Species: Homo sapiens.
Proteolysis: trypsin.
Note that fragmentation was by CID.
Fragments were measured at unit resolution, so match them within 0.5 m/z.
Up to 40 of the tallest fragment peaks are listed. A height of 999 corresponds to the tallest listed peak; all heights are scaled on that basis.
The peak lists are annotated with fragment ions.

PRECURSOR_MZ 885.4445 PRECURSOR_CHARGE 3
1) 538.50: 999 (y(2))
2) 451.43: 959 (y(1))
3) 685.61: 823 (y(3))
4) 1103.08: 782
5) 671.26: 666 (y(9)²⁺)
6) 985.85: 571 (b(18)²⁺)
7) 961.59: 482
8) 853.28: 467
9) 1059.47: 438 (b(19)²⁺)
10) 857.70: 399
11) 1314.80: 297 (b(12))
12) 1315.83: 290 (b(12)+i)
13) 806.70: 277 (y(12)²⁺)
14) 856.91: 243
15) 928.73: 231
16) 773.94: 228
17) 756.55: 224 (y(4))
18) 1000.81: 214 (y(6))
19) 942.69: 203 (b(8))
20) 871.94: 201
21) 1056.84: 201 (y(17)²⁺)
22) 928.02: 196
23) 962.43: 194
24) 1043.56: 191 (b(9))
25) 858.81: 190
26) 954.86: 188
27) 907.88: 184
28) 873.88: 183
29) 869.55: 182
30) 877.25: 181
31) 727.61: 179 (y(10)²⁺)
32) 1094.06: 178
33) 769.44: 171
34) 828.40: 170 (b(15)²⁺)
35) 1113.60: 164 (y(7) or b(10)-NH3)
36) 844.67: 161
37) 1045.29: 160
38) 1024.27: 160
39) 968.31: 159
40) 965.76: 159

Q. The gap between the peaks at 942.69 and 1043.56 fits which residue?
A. The two peaks differ by 100.87; this matches threonine (T), residue mass 101.05.

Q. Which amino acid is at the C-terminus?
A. It is lysine (K).

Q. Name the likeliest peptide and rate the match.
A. SYYEANDVTSAINIIDEAFSK[TMTpro]
Reliability: confident, 99%

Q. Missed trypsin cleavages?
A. Zero.

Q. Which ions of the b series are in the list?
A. b8, b9, b12, b15, b18 and b19.

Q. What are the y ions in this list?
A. y1, y2, y3, y4, y6, y9, y10, y12 and y17.